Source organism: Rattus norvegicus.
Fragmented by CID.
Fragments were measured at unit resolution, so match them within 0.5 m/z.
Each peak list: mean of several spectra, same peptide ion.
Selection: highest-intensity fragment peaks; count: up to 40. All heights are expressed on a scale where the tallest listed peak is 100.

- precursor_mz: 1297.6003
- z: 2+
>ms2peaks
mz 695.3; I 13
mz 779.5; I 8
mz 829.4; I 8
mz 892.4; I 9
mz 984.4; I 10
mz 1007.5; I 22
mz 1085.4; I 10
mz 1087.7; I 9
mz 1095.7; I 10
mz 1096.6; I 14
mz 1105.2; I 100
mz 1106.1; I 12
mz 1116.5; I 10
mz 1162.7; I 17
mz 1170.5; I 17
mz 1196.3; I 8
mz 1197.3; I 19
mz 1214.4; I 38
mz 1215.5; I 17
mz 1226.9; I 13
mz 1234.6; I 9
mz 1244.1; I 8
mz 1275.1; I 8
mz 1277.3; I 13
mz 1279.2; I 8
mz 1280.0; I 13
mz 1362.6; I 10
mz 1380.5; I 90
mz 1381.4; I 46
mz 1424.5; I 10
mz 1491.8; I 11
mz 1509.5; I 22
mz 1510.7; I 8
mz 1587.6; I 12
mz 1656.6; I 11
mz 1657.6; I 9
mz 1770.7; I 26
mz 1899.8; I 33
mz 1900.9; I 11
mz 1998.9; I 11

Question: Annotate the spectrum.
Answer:
695.3 → b8
779.5 → y6
892.4 → y7
1007.5 → y8
1085.4 → b11
1105.2 → y18(2+)
1162.7 → y19(2+)
1170.5 → y9
1196.3 → b12-H2O
1214.4 → b12
1215.5 → b12+i
1226.9 → y21(2+)
1362.6 → y11-H2O
1380.5 → y11
1381.4 → y11+i
1424.5 → b14
1509.5 → y12
1510.7 → y12+i
1587.6 → b15
1656.6 → y13
1657.6 → y13+i
1770.7 → y14
1899.8 → y15
1900.9 → y15+i
1998.9 → y16

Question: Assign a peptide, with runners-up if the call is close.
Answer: AAGADPLVENFEPLYDLDDSWEK - firm, 99%

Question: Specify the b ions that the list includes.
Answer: b8, b11, b12, b14 and b15.